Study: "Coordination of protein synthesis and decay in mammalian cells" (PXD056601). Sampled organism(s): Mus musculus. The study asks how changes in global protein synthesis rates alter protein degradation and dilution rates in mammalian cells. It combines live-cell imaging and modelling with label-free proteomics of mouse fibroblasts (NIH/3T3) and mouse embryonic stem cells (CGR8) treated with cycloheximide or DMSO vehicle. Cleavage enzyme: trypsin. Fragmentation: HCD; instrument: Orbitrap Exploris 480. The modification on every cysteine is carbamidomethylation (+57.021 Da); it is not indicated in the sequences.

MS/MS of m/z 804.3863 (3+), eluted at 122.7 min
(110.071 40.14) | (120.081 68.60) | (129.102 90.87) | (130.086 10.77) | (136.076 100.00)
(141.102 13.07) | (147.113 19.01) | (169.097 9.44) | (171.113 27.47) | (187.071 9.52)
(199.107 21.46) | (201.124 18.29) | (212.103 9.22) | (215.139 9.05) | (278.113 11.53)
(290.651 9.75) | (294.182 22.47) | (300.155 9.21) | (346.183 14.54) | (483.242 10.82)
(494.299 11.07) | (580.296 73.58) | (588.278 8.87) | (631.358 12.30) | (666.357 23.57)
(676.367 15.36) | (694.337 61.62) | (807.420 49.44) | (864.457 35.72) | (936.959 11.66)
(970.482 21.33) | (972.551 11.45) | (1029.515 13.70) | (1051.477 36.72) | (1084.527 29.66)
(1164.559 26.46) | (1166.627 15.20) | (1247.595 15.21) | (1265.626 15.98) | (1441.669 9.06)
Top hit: KVFSDVMEDLYNYINPHNGR 0.99
PTMs: none
Monoisotopic mass: 2410.1376 Da
Backbone bonds with an ion: 9 of 19
Protein match: Ribonucleoside-diphosphate reductase large subunit (Rrm1, P07742)
Position in protein: 92-111
Measured neutral mass: 2410.137 Da
Residues the ladder does not order: K1-V6, M7-D9, Y13-I14, N18-R20
Fragment assignments:
m/z 346.183: y3
m/z 483.242: y4
m/z 580.296: y5
m/z 290.651: y5²⁺
m/z 694.337: y6
m/z 970.482: y8
m/z 1084.527: y9
m/z 1247.595: y10
m/z 676.367: b6
m/z 1051.477: b9
m/z 1164.559: b10
m/z 1441.669: b12
m/z 212.103: int(NP)
m/z 278.113: int(YN)
m/z 110.071: H immonium
m/z 120.081: F immonium
m/z 136.076: Y immonium
Probably co-isolated: TPAGNFVTLEEGKGDLEEYGHDLLHTVFK (4+), giving y1 147.113, b2 199.107, y2 294.182, y4 494.299, b6 588.278, y5 631.358, y8 972.551, y10 1166.627